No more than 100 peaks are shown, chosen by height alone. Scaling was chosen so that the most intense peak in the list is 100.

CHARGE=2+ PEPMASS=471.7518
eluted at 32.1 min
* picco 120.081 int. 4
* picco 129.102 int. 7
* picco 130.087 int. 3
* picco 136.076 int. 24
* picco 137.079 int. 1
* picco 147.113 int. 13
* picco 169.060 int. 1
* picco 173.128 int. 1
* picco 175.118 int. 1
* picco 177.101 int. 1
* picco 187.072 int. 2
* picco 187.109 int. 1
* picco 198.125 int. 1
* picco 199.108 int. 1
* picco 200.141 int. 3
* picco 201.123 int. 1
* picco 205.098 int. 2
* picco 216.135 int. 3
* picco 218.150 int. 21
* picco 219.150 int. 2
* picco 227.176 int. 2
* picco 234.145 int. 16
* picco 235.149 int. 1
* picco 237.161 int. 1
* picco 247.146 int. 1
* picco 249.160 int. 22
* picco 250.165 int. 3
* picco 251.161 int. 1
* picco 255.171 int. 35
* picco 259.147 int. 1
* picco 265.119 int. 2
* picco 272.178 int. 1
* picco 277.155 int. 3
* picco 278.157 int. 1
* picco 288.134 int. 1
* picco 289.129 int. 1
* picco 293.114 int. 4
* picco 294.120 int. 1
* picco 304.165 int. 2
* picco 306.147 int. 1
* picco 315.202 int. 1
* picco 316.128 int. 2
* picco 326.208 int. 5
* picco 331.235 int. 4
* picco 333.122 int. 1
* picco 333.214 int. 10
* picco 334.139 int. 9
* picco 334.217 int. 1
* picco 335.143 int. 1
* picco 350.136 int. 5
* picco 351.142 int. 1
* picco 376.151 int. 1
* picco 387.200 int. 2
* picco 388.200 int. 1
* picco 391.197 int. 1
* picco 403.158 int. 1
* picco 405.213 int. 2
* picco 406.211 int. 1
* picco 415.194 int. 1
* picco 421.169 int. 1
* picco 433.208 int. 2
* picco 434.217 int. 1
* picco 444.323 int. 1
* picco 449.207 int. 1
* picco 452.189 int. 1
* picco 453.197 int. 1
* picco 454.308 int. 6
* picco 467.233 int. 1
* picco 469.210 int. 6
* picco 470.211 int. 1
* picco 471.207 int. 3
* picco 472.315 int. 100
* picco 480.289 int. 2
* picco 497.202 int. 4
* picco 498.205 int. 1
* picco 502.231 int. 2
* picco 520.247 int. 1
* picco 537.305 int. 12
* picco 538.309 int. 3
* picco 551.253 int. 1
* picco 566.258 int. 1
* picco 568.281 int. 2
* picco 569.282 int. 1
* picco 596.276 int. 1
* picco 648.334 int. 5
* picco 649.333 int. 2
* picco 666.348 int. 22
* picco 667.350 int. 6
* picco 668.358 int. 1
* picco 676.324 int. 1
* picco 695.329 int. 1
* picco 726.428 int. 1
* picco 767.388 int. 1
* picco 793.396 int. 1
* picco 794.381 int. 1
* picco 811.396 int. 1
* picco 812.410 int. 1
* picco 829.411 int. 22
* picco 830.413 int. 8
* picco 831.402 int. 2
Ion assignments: 147.113 = y1 +K, 234.145 = y2 +S, 333.214 = y3 +V, 537.305 = y5 +GF, 666.348 = y6 +E, 829.411 = y7 +Y, 277.155 = b2 +IY, 129.102 = y1-H2O, 130.087 = y1-NH3, 216.135 = y2-H2O, 315.202 = y3-H2O, 648.334 = y6-H2O, 811.396 = y7-H2O, 259.147 = b2-H2O, 249.160 = a2, 169.060 = int(EG-H2O), 177.101 = int(GF-CO), 187.072 = int(EG), 187.109 = int(VS), 205.098 = int(GF), 219.150 = int(FV-CO), 247.146 = int(FV), 265.119 = int(YE-CO), 293.114 = int(YE), 304.165 = int(GFV), 316.128 = int(EGF-H2O), 334.139 = int(EGF), 350.136 = int(YEG), 391.197 = int(GFVS), 433.208 = int(EGFV), 497.202 = int(YEGF), 120.081 = immonium F, 136.076 = immonium Y, 137.079 = immonium Y isotope, 235.149 = y2 isotope, 250.165 = a2 isotope, 278.157 = b2 isotope, 334.217 = y3 isotope, 335.143 = int(EGF) isotope, 351.142 = int(YEG) isotope, 498.205 = int(YEGF) isotope, 538.309 = y5 isotope, 649.333 = y6-H2O isotope, 667.350 = y6 isotope, 668.358 = y6 2nd isotope, 830.413 = y7 isotope
Suggested sequence: IYEGFVSK
Confidence in the match: 0.99
Modifications: none
Chemical formula: C45H67N9O13
Share of listed intensity explained: 52%
Bond coverage: 6 of 7
Neutral mass: 941.489 Da
Order taken from the database: G4-F5

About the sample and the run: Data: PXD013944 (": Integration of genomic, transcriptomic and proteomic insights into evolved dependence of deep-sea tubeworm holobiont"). Sample conditions: organism: Paraescarpia echinospica with endosymbiont; material: trophosome; setting: deep-sea cold seep. Cleaved with trypsin. Acquisition was done on LTQ Orbitrap.